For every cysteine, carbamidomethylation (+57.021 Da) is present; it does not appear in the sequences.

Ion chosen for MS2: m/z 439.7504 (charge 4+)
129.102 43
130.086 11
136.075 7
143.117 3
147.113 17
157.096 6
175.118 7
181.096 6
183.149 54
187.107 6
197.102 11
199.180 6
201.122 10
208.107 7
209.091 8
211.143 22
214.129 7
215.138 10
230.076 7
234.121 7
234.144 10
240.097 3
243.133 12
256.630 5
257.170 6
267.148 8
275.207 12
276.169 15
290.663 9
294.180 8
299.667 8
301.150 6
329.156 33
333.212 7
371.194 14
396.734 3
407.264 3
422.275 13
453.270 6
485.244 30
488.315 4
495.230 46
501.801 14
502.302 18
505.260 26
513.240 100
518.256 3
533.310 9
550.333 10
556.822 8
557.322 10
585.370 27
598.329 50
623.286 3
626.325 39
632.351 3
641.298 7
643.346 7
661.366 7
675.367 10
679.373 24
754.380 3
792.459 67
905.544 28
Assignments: y1-H2O (129.102) | y1-NH3 (130.086) | y1 (147.113) | int PI-CO (183.149) | b2-NH3 (197.102) | int SI (201.122) | int PI (211.143) | b2 (214.129) | int LE-CO (215.138) | int LE (243.133) | y2 (275.207) | int FK (276.169) | b3 (329.156) | int LEQ (371.194) | y6^2+ (396.734) | y3 (422.275) | y7^2+ (453.270) | a5 (485.244) | b5-H2O (495.230) | y8^2+ (501.801) | y8^2+ isotope (502.302) | b5 (513.240) | int LEQF (518.256) | y4-NH3 (533.310) | y4 (550.333) | y9-H2O^2+ (556.822) | y9-NH3^2+ (557.322) | a6 (598.329) | b6 (626.325) | y5-H2O (661.366) | y5 (679.373) | b7 (754.380) | y6 (792.459) | y7 (905.544)
Rank 1: GRDPSIQPILEQFKK - very strong
Modifications: none
Elemental formula: C79H130N22O23
Theoretical neutral mass: 1754.9679 Da
Intensity explained: 77%
Cleavages seen: 12 of 14
Neutral mass: 1754.972 Da
Order taken from the database: G1-R2, P4-S5

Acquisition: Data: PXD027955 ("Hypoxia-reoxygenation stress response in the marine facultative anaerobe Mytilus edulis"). Sample organism: Mytilus edulis. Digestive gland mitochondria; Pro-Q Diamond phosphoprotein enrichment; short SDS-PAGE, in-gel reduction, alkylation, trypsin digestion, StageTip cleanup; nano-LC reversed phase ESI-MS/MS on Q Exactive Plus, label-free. Sample details: material: digestive gland mitochondria; extract: phosphoprotein enrichment; treatment: normoxic control. Proteolysis was carried out with trypsin.